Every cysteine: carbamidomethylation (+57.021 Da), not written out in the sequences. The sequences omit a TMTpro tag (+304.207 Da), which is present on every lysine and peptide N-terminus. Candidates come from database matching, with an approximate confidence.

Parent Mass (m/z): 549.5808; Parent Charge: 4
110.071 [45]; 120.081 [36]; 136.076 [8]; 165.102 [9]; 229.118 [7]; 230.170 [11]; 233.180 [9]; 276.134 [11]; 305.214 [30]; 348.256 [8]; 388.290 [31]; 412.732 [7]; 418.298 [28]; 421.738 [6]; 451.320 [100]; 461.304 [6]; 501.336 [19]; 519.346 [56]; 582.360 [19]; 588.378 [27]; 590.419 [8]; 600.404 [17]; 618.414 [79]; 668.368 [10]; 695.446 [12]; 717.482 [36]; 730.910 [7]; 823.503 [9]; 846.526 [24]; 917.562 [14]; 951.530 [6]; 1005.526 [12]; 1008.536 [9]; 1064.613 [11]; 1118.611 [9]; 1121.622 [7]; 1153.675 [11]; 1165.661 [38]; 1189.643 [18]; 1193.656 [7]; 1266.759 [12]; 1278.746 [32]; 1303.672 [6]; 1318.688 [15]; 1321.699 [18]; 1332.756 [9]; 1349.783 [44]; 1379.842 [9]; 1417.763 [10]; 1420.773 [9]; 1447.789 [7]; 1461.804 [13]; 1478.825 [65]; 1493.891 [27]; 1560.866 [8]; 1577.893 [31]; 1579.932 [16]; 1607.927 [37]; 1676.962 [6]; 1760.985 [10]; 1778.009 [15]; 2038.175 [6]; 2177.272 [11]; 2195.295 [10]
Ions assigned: -
Putative peptide: unassigned

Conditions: Sampled organism(s): Rattus norvegicus. The sample: material: hippocampus; time: aged (70 weeks old at start); tmt mix: ethanol gavage and water gavage rats; fraction: 24. Digest: trypsin. These spectra were measured on Q Exactive HF.